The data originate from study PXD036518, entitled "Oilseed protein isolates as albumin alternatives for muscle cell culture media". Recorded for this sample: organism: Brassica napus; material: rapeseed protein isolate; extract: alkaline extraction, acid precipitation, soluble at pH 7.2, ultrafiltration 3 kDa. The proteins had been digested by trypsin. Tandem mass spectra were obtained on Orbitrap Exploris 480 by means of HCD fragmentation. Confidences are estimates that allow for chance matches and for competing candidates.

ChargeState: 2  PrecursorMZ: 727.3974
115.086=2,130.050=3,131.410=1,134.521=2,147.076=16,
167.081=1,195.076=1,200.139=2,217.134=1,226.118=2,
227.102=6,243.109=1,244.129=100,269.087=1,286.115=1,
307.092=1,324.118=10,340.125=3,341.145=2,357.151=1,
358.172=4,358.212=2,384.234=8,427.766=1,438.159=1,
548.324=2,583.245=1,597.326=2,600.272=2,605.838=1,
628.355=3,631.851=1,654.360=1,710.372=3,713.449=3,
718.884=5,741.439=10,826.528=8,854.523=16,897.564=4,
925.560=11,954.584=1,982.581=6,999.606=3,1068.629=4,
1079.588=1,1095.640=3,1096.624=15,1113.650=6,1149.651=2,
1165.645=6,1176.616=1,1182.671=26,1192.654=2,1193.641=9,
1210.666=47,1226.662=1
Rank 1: NLRPFLLAGNNPQ [50%] or NLRPFLIAGNNPQ [50%]
I/L variants: identical fragment masses.
Labelled peaks (best match):
147.076	y1
244.129	y2
358.172	y3
600.272	y6
1226.662	y11
384.234	b3
628.355	b5
741.439	b6
854.523	b7
427.766	b7(2+)
925.560	b8
982.581	b9
1096.624	b10
1210.666	b11
605.838	b11(2+)
654.360	b12(2+)
130.050	y1-17
226.118	y2-18
227.102	y2-17
341.145	y3-17
583.245	y6-17
1079.588	b10-17
1192.654	b11-18
1193.641	b11-17
597.326	b11-17(2+)
200.139	a2
713.449	a6
826.528	a7
897.564	a8
954.584	a9
1068.629	a10
1182.671	a11
718.884	precursor-17(2+)
243.109	internal-AGN
286.115	internal-GNN
357.151	internal-AGNN
358.212	internal-PFL